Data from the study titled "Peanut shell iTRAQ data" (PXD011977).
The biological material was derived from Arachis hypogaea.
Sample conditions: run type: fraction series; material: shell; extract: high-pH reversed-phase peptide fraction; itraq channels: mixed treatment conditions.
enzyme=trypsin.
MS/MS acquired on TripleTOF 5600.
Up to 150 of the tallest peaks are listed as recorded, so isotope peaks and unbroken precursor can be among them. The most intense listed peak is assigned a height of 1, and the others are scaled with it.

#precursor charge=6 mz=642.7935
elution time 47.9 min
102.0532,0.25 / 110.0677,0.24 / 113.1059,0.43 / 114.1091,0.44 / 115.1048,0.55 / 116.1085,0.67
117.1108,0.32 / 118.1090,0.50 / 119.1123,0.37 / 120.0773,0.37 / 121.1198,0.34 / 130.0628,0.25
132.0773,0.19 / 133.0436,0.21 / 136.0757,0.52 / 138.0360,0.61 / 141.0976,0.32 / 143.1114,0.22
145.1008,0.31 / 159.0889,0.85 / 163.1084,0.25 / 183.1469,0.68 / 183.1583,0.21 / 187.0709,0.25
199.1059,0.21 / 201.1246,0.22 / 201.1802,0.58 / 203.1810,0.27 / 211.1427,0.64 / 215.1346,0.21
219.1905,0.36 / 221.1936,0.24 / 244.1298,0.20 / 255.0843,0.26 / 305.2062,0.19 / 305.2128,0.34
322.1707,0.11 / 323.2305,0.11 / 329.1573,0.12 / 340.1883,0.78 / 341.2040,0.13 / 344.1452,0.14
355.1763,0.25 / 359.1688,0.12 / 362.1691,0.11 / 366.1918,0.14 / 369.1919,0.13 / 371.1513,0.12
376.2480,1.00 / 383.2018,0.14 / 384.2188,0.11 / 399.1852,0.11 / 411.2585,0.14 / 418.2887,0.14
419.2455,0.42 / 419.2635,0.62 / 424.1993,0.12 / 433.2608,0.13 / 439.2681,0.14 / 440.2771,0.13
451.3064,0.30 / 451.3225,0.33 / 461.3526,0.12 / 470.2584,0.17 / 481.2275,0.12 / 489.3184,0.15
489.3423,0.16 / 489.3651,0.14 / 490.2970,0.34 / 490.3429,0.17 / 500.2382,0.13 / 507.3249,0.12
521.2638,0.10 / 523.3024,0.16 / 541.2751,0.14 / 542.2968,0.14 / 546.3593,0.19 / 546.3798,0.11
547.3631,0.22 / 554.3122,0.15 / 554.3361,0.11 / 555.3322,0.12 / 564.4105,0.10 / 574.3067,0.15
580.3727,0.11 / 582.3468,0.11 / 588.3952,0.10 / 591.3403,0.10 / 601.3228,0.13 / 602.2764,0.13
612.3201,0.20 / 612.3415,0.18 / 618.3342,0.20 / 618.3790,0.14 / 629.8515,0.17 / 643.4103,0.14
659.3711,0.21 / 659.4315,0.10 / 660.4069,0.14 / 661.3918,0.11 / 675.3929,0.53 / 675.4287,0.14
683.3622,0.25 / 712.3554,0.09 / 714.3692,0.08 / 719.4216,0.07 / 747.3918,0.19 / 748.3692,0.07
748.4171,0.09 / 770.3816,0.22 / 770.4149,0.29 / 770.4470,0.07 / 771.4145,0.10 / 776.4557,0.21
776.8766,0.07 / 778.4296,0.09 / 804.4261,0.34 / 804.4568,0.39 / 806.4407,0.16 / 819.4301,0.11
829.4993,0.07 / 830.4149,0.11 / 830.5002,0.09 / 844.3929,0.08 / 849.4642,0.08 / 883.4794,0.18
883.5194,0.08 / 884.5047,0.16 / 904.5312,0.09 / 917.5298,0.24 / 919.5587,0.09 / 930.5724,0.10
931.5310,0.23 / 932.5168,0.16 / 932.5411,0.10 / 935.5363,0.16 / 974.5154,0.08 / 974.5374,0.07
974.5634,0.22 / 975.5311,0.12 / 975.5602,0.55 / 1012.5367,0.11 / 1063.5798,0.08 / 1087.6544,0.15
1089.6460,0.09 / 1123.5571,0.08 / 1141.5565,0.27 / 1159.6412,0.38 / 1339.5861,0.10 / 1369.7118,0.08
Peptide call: (itraq8)-NAQETC(cam)SEDPASGEC(cam)VAAWDEVEELSAAASHAR
Chance of being right: 90%
Precursor mass error: +5.7 ppm | Bond coverage: 10 of 32 | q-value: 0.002 | Neutral mass: 3850.717 Da
Annotated peaks: 113.1059 is reporter | 114.1091 is reporter | 115.1048 is reporter | 116.1085 is reporter | 117.1108 is reporter | 118.1090 is reporter | 119.1123 is reporter | 121.1198 is reporter | 133.0436 is C(cam) immonium | 159.0889 is W immonium | 305.2128 is intact tag | 366.1918 is y3-NH3 | 419.2635 is b1 | 490.2970 is b2 | 541.2751 is y5 | 601.3228 is b3-NH3 | 612.3201 is y6 | 683.3622 is y7 | 747.3918 is b4 | 770.3816 is y8 | 830.4149 is b5-H2O | 883.4794 is y9 | 1123.5571 is y11-H2O | 1141.5565 is y11 | 1339.5861 is b9